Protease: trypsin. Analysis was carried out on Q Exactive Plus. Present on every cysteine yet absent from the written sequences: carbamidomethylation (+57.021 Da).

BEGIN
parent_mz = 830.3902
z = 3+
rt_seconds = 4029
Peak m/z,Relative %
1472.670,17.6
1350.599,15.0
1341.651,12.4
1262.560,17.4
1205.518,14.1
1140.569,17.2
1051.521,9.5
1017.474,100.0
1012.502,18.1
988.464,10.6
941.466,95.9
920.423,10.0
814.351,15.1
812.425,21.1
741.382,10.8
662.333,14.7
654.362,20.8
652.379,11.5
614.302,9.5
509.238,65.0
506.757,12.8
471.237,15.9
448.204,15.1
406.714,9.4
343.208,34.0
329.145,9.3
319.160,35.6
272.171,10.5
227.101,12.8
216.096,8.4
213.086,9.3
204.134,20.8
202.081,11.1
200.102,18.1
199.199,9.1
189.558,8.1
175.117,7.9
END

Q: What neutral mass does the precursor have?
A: Result 2488.149 Da; calc: (m/z − 1.00728) × 3.

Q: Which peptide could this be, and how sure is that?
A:
- RSVPVDSAEAQSGGMPEETLEN(deam)GK (firm)

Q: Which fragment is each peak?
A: 1017.47 -> y9, 941.47 -> b9, 509.24 -> y9++, 319.16 -> y3, 343.21 -> b3, 812.43 -> b8, 654.36 -> b6, 204.13 -> y2, 200.10 -> int(AQ), 1012.50 -> b10, 1472.67 -> b15, 1262.56 -> y12, 1140.57 -> b11, 471.24 -> b9++, 448.20 -> y4, 662.33 -> y6, 1205.52 -> y11, 227.10 -> int(PE), 506.76 -> b10++, 1341.65 -> b14, 202.08 -> int(SGG), 741.38 -> b7, 920.42 -> y8, 614.30 -> b12++, 406.71 -> b8++, 329.15 -> int(EAQ), 216.10 -> y4-NH3++

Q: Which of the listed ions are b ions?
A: b3, b6, b7, b8, b9, b10, b11, b12, b14 and b15.

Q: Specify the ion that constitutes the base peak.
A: That peak, m/z 1017.474, is y9: the last 9 residues (PEETLENGK), charge 1+.